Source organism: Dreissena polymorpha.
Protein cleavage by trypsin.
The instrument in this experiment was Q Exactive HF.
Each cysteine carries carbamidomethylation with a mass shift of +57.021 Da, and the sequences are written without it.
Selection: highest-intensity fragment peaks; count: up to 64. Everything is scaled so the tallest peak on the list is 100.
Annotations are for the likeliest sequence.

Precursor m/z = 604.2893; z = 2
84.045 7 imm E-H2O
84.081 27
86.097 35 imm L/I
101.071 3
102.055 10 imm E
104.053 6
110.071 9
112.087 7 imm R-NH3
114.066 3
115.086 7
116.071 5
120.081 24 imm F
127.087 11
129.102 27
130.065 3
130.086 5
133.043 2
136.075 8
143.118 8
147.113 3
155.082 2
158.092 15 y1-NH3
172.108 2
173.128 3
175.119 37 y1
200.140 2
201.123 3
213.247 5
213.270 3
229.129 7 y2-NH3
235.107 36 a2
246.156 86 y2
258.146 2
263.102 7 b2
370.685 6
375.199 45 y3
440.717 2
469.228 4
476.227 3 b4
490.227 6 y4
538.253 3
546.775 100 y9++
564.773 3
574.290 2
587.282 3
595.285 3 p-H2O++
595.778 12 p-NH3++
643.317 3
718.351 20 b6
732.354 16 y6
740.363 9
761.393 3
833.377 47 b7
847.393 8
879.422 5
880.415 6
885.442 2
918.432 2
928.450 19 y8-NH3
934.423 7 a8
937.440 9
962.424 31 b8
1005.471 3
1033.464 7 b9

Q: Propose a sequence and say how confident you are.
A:
1) DFGRELDEAR, probability 99%

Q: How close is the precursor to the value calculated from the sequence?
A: theoretical_mz=604.2887; error=+0.9 ppm.

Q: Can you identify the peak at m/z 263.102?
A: m/z 263.102 = b2; the first 2 residues (DF), charge 1+.

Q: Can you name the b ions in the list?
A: b2, b4, b6, b7, b8 and b9.

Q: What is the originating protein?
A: Myosin motor domain-containing protein (DPMN_026642, A0A9D4RDQ0), residues 1549 to 1558.